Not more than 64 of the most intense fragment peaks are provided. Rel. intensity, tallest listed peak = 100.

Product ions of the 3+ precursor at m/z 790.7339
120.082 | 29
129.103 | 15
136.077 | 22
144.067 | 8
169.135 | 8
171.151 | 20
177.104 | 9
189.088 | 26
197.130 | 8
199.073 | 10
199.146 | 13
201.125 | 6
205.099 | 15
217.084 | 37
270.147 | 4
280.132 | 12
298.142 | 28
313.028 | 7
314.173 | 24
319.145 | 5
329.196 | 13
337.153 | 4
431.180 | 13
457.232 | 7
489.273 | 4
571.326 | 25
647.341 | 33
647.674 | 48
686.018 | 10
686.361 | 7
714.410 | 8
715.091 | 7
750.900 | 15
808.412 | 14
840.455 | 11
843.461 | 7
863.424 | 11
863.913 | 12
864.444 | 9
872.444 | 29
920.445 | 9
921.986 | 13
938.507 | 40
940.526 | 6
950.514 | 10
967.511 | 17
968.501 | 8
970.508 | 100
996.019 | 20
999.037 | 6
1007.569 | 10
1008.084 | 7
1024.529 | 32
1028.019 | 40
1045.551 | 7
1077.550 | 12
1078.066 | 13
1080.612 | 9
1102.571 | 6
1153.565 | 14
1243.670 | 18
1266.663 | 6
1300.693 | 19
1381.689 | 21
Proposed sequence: DTVDPVQDEMLARFVVGSHVR
Certainty: probable, 90%
Lower-ranked matches: n/a
Mods: none
Error: +0.0 ppm
Explained intensity: 36%
Protein: DNA replication licensing factor MCM2 (MCM2, P49736)
Protein positions: 665-685
Order taken from the database: D1-T2, E9-R21
Ions assigned: 120.08 [immonium F] | 189.09 [a2] | 199.07 [b2-H2O] | 217.08 [b2] | 298.14 [b3-H2O] | 431.18 [b4] | 750.90 [y13 2+] | 808.41 [y14 2+] | 863.42 [y15-H2O 2+] | 872.44 [y15 2+] | 921.99 [y16 2+] | 970.51 [y17 2+] | 1028.02 [y18 2+] | 1077.55 [y19 2+]

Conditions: The biological source of the sample is Homo sapiens. enzyme=trypsin. Peptides were fragmented with HCD.